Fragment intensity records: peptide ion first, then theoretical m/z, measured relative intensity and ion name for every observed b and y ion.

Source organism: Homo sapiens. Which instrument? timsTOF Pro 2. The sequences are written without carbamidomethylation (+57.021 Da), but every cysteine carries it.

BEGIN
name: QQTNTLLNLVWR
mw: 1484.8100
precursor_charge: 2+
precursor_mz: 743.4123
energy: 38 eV
358.172: 999 <b3>
361.198: 539 <y2>
460.267: 504 <y3>
472.215: 174 <b4>
573.351: 487 <y4>
687.394: 565 <y5>
800.478: 634 <y6>
913.474: 96 <b8>
913.562: 269 <y7>
1014.609: 408 <y8>
1128.652: 469 <y9>
1229.700: 565 <y10>
END

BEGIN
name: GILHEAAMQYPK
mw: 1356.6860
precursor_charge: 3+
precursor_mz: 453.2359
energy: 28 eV
244.166: 931 <y2>
407.229: 999 <y3>
421.256: 397 <b4>
535.287: 749 <y4>
537.755: 409 <y9 2+>
550.298: 114 <b5>
621.336: 885 <b6>
666.328: 522 <y5>
692.373: 545 <b7>
737.365: 500 <y6>
808.402: 420 <y7>
937.445: 522 <y8>
END

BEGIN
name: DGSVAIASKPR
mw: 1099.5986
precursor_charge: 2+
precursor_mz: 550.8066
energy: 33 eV
260.088: 470 <b3>
272.172: 103 <y2>
359.156: 90 <b4>
400.267: 233 <y3>
430.193: 215 <b5>
487.299: 600 <y4>
558.336: 999 <y5>
671.420: 627 <y6>
742.457: 699 <y7>
841.525: 49 <y8>
928.557: 233 <y9>
END

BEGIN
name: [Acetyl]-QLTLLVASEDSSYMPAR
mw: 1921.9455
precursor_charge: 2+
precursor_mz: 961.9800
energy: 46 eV
246.156: 487 <y2>
385.208: 999 <b3>
498.292: 660 <b4>
724.345: 599 <y6>
1286.647: 269 <b12>
1425.668: 235 <y13>
1538.752: 87 <y14>
END